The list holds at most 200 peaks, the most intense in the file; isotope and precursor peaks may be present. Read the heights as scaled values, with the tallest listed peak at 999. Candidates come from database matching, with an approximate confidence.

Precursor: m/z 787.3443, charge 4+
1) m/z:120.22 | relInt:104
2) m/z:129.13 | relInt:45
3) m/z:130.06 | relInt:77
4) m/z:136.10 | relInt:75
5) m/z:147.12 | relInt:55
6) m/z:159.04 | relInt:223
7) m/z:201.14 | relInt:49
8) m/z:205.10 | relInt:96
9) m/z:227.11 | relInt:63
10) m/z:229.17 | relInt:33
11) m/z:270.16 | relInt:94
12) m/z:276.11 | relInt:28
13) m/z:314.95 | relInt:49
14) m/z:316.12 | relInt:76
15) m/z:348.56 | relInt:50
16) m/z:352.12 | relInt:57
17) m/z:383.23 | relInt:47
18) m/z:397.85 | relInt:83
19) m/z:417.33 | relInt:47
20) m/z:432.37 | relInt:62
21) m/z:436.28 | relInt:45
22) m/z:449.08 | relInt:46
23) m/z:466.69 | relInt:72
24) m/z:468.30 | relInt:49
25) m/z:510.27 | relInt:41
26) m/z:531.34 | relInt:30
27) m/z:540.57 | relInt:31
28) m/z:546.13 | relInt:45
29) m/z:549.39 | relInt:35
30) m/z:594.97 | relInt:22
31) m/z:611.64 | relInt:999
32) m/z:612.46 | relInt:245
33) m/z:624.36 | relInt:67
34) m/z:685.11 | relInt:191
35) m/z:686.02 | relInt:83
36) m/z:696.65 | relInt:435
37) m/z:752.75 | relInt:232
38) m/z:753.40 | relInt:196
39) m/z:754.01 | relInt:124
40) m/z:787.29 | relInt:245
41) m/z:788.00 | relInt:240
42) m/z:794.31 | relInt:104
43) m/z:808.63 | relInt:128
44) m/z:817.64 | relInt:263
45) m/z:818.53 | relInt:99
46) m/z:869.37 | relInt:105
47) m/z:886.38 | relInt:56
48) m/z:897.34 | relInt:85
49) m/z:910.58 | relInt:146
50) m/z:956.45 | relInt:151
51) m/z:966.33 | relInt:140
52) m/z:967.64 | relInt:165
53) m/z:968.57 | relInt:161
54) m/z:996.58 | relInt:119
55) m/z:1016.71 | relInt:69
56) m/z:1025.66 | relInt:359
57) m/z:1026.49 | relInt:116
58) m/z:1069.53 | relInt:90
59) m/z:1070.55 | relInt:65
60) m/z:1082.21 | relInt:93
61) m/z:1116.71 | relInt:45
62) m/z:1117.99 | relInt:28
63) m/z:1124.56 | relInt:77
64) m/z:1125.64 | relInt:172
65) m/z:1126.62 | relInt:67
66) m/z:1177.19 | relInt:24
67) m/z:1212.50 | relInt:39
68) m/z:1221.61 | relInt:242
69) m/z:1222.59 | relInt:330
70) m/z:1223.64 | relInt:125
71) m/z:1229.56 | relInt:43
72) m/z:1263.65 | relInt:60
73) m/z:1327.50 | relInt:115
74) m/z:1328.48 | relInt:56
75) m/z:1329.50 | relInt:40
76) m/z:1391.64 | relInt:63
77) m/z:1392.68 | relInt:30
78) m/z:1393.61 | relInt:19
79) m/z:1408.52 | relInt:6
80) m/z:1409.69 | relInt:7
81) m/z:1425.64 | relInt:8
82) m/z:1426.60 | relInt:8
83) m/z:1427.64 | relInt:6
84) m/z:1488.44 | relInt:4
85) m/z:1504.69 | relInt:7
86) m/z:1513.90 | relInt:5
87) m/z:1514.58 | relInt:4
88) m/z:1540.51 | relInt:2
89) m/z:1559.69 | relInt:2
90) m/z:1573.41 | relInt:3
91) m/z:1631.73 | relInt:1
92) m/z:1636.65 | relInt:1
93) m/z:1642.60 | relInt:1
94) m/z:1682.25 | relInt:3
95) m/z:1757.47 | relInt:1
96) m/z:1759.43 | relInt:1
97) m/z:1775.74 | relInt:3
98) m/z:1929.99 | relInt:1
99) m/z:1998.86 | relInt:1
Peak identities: y1 +K 147.12 | y2 +E 276.11 | y5 +FNS 624.36 | y8 +SSA 869.37 | y9 +S 956.45 | y10 +L 1069.53 | y12 +GH 1263.65 | y14 +GA 1391.64 | y14++ 696.65 | y15 +I 1504.69 | y15++ 752.75 | y16++ +E 817.64 | y17++ +W 910.58 | y19++ +DD 1025.66 | y20++ +L 1082.21 | y21++ +S 1125.64 | y22++ +C 1177.19 | b2 +RL 270.16 | b6 794.31 | b6++ 397.85 | b7 +C 897.34 | b7++ 449.08 | b10 +SLD 1212.50 | b11 +D 1327.50 | b13 +WE 1642.60 | y1-NH3 130.06 | y16-H2O++ 808.63 | y21-H2O++ 1116.71 | b4-H3PO4 468.30 | b8-H3PO4 886.38 | b8-H2O 966.33 | b11-H3PO4 1229.56 | immonium F 120.22 | immonium W 159.04 | y10 13C 1070.55 | b11 13C 1328.48
Match: RLS[+79.9663]ENNCSLDDWEIGAGHLSSSAFNSEK
Certainty: 0.95
Other possibilities: n/a
Elemental formula: C128H197N38O51PS
Intensity explained: 43%
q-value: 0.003
Protein match: LIM domain and actin-binding protein 1 (Lima1, Q9ERG0)
Organism: Mus musculus
Observed mass: 3145.348 Da
Residues whose order the peaks leave open: R1-L2, S3-N6, G15-A16, G17-H18, S21-A23, F24-S26

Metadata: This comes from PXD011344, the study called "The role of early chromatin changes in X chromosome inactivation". The sample originates from Mus musculus. The sample: strain: TX1072 female embryonic stem cell line or derived clone; material: embryonic stem cell nuclear extract; extract: anti-FLAG immunoprecipitation, on-bead digest. Digested with trypsin. Data were collected with HCD fragmentation on Orbitrap Fusion. Fragment masses are of low resolution, good to about 0.5 m/z.